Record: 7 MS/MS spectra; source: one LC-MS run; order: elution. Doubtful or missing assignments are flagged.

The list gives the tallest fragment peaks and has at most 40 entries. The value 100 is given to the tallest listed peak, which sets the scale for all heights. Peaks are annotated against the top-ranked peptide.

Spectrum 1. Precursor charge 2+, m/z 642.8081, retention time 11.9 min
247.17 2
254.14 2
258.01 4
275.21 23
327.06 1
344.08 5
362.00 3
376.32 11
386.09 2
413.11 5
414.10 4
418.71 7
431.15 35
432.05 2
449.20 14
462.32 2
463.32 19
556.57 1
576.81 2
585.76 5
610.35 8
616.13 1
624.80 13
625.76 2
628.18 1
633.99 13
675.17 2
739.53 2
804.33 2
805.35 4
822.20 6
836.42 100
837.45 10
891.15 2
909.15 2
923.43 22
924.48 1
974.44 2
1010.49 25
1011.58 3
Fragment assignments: 258.01: b(2)-NH3+ | 275.21: b(2)+ | 344.08: b(3)-H2O+ | 362.00: b(3)+ | 376.32: y(1)+ | 418.71: y(5)++ | 431.15: b(4)-H2O+ | 449.20: b(4)+ | 462.32: y(6)++ | 463.32: y(2)+ | 585.76: y(8)++ | 610.35: y(3)+ | 633.99: precursor-H2O++ | 675.17: b(6)+ | 739.53: y(4)+ | 805.35: b(7)-NH3+ | 822.20: b(7)+ | 836.42: y(5)+ | 837.45: y(5)+ iso1 | 891.15: b(8)-H2O+ | 923.43: y(6)+ | 924.48: y(6)+ iso1 | 1010.49: y(7)+ | 1011.58: y(7)+ iso1
Candidate: NC(cam)SSPEFSK(tmt)
Confidence: 0.99
Precursor error: -0.2 ppm
Bonds covered: 8 of 8
Residues the ladder does not order: none

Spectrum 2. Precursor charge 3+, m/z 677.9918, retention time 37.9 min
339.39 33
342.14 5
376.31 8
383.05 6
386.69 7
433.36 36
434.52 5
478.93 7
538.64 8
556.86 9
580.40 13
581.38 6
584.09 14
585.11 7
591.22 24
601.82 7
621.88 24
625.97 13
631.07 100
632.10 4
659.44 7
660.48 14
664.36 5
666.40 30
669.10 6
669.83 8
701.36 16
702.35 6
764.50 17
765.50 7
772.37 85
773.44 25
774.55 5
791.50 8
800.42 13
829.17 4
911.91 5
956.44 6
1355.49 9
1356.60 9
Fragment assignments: no assignments
Candidate: none found

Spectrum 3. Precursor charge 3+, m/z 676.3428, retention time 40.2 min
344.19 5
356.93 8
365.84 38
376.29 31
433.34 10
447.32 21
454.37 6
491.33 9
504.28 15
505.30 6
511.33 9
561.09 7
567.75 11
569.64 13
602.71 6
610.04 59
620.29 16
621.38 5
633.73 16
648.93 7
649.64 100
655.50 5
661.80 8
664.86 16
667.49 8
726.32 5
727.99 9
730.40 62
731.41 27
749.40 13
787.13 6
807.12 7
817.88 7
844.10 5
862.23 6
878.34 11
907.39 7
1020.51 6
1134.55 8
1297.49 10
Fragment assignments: 365.84: y(4)++ | 376.29: y(1)+ | 447.32: y(5)++ | 454.37: b(6)++ | 504.28: y(2)+ or y(6)++ | 561.09: y(7)++ | 567.75: b(8)++ | 649.64: b(9)++ | 730.40: y(4)+ | 731.41: y(4)+ iso1 | 907.39: b(6)+ | 1020.51: b(7)+ | 1134.55: b(8)+ | 1297.49: b(9)+
Candidate: (tmt)-GDFDENLNYPEQK(tmt)
Confidence: 0.90
Precursor error: +0.8 ppm
Bonds covered: 5 of 12
Residues the ladder does not order: G1-N6, P10-Q12

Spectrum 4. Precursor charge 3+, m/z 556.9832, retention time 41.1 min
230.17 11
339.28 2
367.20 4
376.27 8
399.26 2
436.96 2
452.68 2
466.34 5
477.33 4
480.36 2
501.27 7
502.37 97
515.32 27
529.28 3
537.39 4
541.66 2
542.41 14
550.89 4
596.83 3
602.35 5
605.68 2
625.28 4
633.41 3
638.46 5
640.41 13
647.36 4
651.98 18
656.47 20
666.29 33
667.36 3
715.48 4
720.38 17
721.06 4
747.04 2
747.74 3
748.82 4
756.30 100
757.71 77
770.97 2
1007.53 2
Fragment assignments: 230.17: y(2)-H2O++ | 339.28: a(1)+ | 367.20: b(1)+ | 376.27: y(1)+ | 466.34: b(2)+ | 477.33: y(2)+ | 502.37: y(6)++ | 515.32: b(7)++ | 537.39: b(3)+ | 596.83: b(8)++ | 602.35: y(8)++ | 640.41: y(3)+ | 647.36: b(9)++ | 651.98: y(9)++ | 666.29: b(4)+ | 667.36: b(4)+ iso1
Candidate: (tmt)-HVAEVLEYTK(tmt), carrying a sodium ion in place of a proton (+21.982 Da) at an undetermined site
Confidence: 0.90

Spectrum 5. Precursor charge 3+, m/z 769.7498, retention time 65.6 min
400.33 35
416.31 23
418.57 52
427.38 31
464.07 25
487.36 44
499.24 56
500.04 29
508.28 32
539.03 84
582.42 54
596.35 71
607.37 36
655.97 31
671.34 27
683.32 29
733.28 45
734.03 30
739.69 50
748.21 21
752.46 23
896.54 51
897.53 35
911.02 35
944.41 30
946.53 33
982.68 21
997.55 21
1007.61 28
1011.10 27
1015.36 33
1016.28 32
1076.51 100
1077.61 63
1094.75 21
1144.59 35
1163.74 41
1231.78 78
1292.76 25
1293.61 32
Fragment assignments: no assignments
Candidate: unknown

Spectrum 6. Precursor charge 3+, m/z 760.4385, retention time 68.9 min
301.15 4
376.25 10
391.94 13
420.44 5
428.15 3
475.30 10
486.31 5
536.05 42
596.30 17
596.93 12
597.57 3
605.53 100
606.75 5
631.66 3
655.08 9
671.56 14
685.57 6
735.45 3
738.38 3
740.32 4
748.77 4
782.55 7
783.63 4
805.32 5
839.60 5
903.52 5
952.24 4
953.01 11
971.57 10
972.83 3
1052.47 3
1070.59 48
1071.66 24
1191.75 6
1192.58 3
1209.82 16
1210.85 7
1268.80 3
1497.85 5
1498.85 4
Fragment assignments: 376.25: y(1)+ | 391.94: y(5)++ | 420.44: y(6)++ | 475.30: y(2)+ | 536.05: b(8)++ | 596.30: y(10)-H2O++ | 605.53: y(10)++ | 655.08: y(11)++ | 671.56: b(4)+ | 685.57: y(4)+ | 782.55: y(5)+ | 783.63: y(5)+ iso1 | 805.32: y(14)++ | 839.60: y(6)+ | 953.01: b(17)++ | 971.57: b(7)+ | 1070.59: b(8)+ | 1071.66: b(8)+ iso1 | 1191.75: y(10)-H2O+ | 1192.58: y(10)-H2O+ iso1 | 1209.82: y(10)+ | 1210.85: y(10)+ iso1 | 1268.80: b(10)+ | 1497.85: b(13)+ | 1498.85: b(13)+ iso1
Candidate: (tmt)-TLNIN(deam)GQVPTGDGPPLVK(tmt)
Confidence: 0.95
Precursor error: -0.1 ppm
Bonds covered: 9 of 17
Species: Mus musculus
Residues the ladder does not order: T1-I4, N5-Q7, P9-T10, G11-D12, P15-L16

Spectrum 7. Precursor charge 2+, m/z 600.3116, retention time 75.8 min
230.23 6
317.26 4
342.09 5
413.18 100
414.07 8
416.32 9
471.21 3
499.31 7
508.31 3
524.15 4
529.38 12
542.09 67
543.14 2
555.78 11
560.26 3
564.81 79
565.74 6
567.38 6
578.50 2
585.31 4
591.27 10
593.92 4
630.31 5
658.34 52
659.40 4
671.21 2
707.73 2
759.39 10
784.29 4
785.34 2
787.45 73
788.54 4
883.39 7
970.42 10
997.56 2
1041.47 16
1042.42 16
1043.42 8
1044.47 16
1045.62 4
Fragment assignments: no assignments
Candidate: unidentified

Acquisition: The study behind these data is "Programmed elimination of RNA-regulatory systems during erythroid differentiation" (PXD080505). Species listed for the study: Homo sapiens and Mus musculus. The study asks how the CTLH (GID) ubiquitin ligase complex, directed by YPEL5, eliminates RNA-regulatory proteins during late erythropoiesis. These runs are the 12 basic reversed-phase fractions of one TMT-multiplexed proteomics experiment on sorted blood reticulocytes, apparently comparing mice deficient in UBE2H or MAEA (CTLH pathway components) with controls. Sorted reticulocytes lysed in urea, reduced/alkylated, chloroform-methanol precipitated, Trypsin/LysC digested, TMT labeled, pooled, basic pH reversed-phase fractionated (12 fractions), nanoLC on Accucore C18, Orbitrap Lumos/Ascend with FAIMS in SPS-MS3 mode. Recorded for this sample: material: sorted blood reticulocytes; method: TMT multiplexed, SPS-MS3 with FAIMS; fraction: BPRP fraction 06. Digestion of the proteins employed trypsin. Note that fragmentation was by CID. Fragment tolerance: 0.5 m/z.